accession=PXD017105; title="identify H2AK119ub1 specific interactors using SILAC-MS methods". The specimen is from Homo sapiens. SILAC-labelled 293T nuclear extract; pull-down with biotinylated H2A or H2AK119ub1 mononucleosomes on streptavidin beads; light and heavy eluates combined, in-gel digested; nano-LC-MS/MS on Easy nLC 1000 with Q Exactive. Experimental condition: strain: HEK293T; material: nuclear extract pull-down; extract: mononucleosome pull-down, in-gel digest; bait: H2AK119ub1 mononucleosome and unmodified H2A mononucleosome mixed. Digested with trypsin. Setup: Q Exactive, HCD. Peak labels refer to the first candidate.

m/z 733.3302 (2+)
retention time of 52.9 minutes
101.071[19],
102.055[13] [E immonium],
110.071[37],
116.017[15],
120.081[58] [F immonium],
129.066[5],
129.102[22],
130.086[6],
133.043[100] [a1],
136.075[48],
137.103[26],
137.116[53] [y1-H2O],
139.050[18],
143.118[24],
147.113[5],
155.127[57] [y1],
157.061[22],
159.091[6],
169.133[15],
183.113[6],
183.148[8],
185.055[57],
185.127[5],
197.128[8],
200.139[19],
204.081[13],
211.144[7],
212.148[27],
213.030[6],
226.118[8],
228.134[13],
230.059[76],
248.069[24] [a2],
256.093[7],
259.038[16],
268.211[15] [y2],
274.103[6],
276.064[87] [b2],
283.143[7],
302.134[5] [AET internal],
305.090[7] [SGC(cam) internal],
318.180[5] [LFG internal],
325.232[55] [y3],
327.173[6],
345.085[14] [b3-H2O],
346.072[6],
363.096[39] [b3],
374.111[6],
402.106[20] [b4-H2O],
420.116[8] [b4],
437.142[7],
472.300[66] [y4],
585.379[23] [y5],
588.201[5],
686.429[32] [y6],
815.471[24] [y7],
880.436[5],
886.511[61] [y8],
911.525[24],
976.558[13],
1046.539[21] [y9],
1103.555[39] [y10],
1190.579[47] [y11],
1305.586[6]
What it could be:
#1 C(cam)DSGC(cam)AETLFGLK(+8)	firm, 99%
Modifications: carbamidomethylation on C1, carbamidomethylation on C5 and a heavy SILAC label on K13
Theoretical neutral mass: 1464.6469 Da
Matched intensity: 58%
Bond coverage: 11 of 12
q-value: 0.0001
Source protein: ATPase family AAA domain-containing protein 5 (ATAD5, Q96QE3)
Protein positions: 1454-1466
Species: Homo sapiens
Neutral mass: 1464.646 Da
Order taken from the database: C1-D2